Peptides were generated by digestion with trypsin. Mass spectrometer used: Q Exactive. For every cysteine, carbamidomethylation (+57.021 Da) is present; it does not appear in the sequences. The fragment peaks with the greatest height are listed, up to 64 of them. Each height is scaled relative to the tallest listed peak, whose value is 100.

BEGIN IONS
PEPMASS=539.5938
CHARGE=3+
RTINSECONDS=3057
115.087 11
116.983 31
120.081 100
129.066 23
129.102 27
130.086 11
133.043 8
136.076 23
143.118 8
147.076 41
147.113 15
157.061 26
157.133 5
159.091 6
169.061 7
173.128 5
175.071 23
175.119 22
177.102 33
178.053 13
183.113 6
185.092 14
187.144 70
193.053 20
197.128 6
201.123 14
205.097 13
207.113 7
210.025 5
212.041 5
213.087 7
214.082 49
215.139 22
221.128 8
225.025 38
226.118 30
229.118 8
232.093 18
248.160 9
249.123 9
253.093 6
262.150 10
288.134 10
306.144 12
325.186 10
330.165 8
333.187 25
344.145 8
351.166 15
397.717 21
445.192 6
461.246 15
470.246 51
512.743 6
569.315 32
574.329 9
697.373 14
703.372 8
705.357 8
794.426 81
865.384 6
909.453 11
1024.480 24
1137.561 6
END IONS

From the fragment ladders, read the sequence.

Neutral precursor mass: 1615.760 Da, from m/z 539.5938 at charge 3+.

y ladder, read from the C-terminal end, beginning with water plus a proton (19.018):
y1 175.119: +156.101 = R
y2 262.150: +87.031 = S
y3 333.187: +71.037 = A
y4 470.246: +137.059 = H
y5 569.315: +99.069 = V
y6 697.373: +128.058 = Q
y7 794.426: +97.053 = P
y8 909.453: +115.027 = D
y9 1024.480: +115.027 = D
y10 1137.561: +113.081 = L/I
What remains between the final y ion and the whole peptide (MH+)? 479.21 = a gap of unknown composition

The b series is read from the N-terminus and starts from a proton (1.007):
b2 175.071: +174.064 = tentatively S + S
b3 232.093: +57.022 = G

Given the precursor mass, the b ion at 232.093 and the y ion at 1137.561 break bonds that are 248.12 apart: perhaps F + T (order unknown)

These steps get as far as [gap 174.064]G[gap 248.12]LDDPQVHASR, leaving the gaps open. I and L are not distinguished.

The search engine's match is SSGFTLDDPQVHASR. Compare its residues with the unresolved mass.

The gap of 174.064 is SS, calculated 174.064.
The gap of 248.12 is FT, calculated 248.116.
Total: 1615.759 Da calculated, 1615.760 Da from the precursor.

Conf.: 99%
Ion assignments: 120.081 Imm-F; 794.426 y7; 187.144 internal TL-CO; 470.246 y4; 214.082 b3-H2O; 147.076 a2; 177.102 internal GF-CO; 569.315 y5; 226.118 internal PQ; 157.061 b2-H2O; 333.187 y3; 1024.480 y9; 175.071 b2; 175.119 y1; 215.139 internal TL; 397.717 y7++; 232.093 b3; 185.092 internal DP-CO; 697.373 y6; 201.123 internal LD-CO; 205.097 internal GF; 306.144 internal GFT; 909.453 y8; 262.150 y2; 288.134 internal GFT-H2O; 325.186 internal PQV; 249.123 internal FT; 229.118 internal LD; 330.165 internal TLD; 221.128 internal FT-CO; 344.145 internal LDD; 213.087 internal DP; 197.128 internal TL-H2O; 445.192 internal TLDD; 512.743 y9++; 1137.561 y10